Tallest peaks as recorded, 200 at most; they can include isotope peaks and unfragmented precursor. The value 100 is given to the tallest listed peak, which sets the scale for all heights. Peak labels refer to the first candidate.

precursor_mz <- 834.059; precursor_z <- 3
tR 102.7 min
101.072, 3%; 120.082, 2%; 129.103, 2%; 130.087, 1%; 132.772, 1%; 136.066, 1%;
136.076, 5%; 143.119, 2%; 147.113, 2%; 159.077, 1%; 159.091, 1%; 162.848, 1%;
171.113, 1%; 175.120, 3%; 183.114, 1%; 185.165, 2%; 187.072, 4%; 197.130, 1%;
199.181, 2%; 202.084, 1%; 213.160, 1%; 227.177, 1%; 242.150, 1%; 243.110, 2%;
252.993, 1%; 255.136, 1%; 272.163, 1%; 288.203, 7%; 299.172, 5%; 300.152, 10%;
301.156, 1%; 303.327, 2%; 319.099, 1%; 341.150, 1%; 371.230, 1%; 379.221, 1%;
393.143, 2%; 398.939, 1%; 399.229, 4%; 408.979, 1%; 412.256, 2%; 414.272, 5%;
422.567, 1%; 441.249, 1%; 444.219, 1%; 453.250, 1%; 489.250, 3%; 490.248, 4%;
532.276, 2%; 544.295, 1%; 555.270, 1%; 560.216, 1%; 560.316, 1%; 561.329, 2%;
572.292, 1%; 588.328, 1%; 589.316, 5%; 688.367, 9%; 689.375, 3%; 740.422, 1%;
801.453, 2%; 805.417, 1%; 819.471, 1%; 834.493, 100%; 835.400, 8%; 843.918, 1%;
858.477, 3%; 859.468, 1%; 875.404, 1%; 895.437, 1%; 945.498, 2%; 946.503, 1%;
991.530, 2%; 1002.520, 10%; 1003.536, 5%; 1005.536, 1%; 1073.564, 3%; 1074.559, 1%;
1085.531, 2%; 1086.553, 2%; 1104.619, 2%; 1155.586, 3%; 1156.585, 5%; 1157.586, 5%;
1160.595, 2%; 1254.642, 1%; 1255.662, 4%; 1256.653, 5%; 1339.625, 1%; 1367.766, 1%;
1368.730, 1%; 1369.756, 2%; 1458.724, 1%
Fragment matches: y10 1002.52, b3 300.15, y6 688.37, y2 288.20, imm. Y 136.08, b2 187.07, b4 399.23, y1 175.12, y8 858.48, y6+i 689.38, y11 1073.56, y9 945.50, y7 801.45, y4 532.28, internal-YND 393.14, y12 1160.60, y12-NH3²⁺ 572.29, a3 272.16, b3+i 301.16, a2 159.08, y11+i 1074.56, y9+i 946.50, internal-GSG 202.08, a4 371.23
Hits:
1) DALVYNDYAGSGNSAGSGLGVEDIR [0.99]
PTMs: none | Elemental formula: C105H162N30O41 | Theoretical neutral mass: 2499.1514 Da | Order not shown by the fragments: D1-A2, Y5-N13, G20-V21, E22-D23

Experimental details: The proteins had been digested by trypsin. MS/MS fragmentation: HCD.